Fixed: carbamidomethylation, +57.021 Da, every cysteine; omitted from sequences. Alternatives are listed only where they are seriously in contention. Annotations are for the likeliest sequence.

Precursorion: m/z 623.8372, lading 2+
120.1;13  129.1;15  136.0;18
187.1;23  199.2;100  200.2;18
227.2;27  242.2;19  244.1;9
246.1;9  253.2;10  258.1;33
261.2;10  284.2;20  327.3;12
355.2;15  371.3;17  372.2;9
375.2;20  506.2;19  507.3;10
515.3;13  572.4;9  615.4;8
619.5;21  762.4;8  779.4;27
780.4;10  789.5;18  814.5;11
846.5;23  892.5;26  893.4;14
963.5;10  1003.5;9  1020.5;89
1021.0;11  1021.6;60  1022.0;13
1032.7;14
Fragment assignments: 199.2: a2 | 1020.5: y9 | 779.4: y6 | 227.2: b2 | 892.5: y7 | 619.5: y5 | 375.2: y3 | 284.2: b3 | 506.2: y4 | 129.1: y1-H2O | 355.2: b4 | 893.4: y7 iso1 | 327.3: a4 | 261.2: y2 | 963.5: y8 | 780.4: y6 iso1 | 1003.5: y9-NH3 | 244.1: y2-NH3 | 762.4: y6-NH3
Peptide call: LIGALCIMNNK
Confidence in the match: very strong, 99%
Modifications: only the fixed ones
Theoretical neutral mass: 1245.6573 Da
Source protein: Translation initiation factor 6 (eif6, A9A305)
Position in protein: 57-67
Observed mass: 1245.660 Da
Order not fixed by the main ion series: N10-K11

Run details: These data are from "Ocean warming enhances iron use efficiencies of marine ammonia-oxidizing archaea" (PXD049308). Derived from Nitrosopumilus maritimus SCM1. Sample details: strain: SCM1; material: whole cells; medium: trace metal clean medium with 1 mM ammonia. Protein digestion was performed with trypsin. MS instrument: Orbitrap Fusion. Fragments were measured at unit resolution, so match them within 0.5 m/z.